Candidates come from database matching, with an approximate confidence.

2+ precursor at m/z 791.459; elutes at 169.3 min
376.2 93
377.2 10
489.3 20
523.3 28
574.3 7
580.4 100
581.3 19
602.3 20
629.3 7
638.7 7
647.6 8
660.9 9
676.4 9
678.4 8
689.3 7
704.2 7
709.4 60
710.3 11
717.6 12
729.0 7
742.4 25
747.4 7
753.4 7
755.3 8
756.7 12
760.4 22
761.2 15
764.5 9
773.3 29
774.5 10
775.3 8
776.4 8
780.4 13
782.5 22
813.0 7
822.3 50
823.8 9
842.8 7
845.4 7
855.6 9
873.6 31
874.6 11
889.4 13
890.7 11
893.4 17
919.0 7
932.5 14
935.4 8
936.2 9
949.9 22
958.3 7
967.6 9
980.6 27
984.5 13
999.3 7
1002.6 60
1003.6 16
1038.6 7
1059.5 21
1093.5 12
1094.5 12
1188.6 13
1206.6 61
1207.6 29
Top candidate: IIDFLSALEGFK[TMT6plex] (prob. 0.99)
PTMs: a TMT 6/10/11-plex tag on K12
Molecular formula: C73[13C]4H121N14[15N]O20
Calculated monoisotopic mass: 1580.9017 Da
Bond coverage: 9 of 11
Protein's organism: Homo sapiens
Residues whose order the peaks leave open: D3-F4
Matched peaks:
y3: 580.4
y1: 376.2
b11: 1206.6
y4: 709.4
b9: 1002.6
y5: 822.3
b8: 873.6
b11 13C: 1207.6
y2: 523.3
y7: 980.6
b7-H2O: 742.4
prec-H2O(2+): 782.5
b7: 760.4
b10: 1059.5
b5: 602.3
b4: 489.3
y3 13C: 581.3
y6: 893.4
b9 13C: 1003.6
b9-H2O: 984.5
b11-H2O: 1188.6
y8: 1093.5
b8 13C: 874.6
y4 13C: 710.3
y1 13C: 377.2
b8-H2O: 855.6
y10(2+): 678.4
a8: 845.4
a5: 574.3
b6: 689.3

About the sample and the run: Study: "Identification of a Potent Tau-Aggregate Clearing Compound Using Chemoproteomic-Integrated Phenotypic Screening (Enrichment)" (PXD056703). This one is from Homo sapiens. Digestion protease: trypsin. Recorded with CID fragmentation (instrument: Orbitrap Fusion Lumos). Fragment tolerance: 0.5 m/z.